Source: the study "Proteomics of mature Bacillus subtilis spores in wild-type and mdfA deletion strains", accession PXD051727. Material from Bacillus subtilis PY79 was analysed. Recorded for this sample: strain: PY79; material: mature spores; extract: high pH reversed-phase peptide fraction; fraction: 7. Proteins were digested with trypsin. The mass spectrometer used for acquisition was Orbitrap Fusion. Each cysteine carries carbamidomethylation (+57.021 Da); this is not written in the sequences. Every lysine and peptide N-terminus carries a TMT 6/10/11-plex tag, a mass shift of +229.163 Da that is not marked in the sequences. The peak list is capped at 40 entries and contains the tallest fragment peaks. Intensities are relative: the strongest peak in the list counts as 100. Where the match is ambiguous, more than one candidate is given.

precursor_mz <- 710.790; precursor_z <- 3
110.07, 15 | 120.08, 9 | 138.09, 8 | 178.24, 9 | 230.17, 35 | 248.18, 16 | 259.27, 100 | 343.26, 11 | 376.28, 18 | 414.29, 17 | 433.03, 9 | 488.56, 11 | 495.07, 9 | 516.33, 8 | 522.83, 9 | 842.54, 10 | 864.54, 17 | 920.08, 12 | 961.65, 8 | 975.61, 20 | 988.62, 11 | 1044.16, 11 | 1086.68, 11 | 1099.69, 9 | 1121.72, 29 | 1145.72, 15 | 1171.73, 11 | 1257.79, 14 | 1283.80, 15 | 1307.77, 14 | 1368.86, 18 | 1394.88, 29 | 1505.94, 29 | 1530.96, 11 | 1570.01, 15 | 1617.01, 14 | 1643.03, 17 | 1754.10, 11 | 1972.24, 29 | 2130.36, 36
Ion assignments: 376.28 [y1+], 961.65 [y4+], 1570.01 [y10+], 343.26 [b1+], 414.29 [b2+], 842.54 [b6+], 2130.36 [parent+], 120.08 [imm. F], 230.17 [intact tag]
Top hit: LAFPLAIVDEVKK (confidence 0.90)
Mods: only the fixed ones; Calculated monoisotopic mass: 2129.3432 Da; Intensity explained: 23%; Bonds covered: 6 of 12; From protein: Probable NADH-dependent flavin oxidoreductase YqiG (yqiG, P54524); Neutral mass: 2129.348 Da; Order not fixed by the main ion series: P4-A6, I7-D9, E10-K12